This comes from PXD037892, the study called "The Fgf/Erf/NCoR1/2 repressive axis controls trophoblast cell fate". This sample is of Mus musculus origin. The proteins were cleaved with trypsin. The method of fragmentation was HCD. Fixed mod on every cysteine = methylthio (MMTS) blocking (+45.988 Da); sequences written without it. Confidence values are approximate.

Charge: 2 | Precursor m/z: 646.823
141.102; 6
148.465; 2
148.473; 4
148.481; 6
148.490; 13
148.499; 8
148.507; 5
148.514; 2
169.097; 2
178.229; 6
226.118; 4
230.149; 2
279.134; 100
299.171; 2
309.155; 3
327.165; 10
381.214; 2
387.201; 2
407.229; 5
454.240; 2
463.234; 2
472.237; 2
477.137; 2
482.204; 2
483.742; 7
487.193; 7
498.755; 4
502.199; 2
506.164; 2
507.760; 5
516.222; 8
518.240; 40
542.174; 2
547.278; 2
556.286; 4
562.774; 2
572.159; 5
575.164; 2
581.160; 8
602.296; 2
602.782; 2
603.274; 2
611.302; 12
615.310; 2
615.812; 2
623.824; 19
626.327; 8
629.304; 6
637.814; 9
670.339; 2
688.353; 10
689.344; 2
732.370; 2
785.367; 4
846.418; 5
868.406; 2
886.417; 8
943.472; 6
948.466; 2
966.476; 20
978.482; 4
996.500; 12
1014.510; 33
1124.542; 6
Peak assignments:
m/z 279.134: y2 +PY
m/z 407.229: y3 +K
m/z 732.370: y6 +SHT
m/z 966.476: y8 +PH
m/z 483.742: y8(2+)
m/z 1124.542: y10 +GT
m/z 562.774: y10(2+)
m/z 611.302: y11(2+) +P
m/z 169.097: b2 +AP
m/z 226.118: b3 +G
m/z 327.165: b4 +T
m/z 785.367: b8
m/z 886.417: b9 +T
m/z 1014.510: b10 +K
m/z 507.760: b10(2+)
m/z 556.286: b11(2+) +P
m/z 948.466: y8-18
m/z 602.296: y11-18(2+)
m/z 309.155: b4-18
m/z 868.406: b9-18
m/z 996.500: b10-18
m/z 498.755: b10-18(2+)
m/z 547.278: b11-18(2+)
m/z 141.102: a2
m/z 299.171: a4
m/z 637.814: parent-18(2+)
m/z 230.149: int TK
m/z 454.240: int SHTK
m/z 688.353: int PHSHTK
Hits:
1. APGTPHSHTKPY 99%
Monoisotopic mass: 1291.6309 Da | Explained intensity: 60% | Bonds covered: 9 of 11 | Taxon: Mus musculus | Termini: one end was not made by the enzyme | Order not shown by the fragments: P5-H6, S7-H8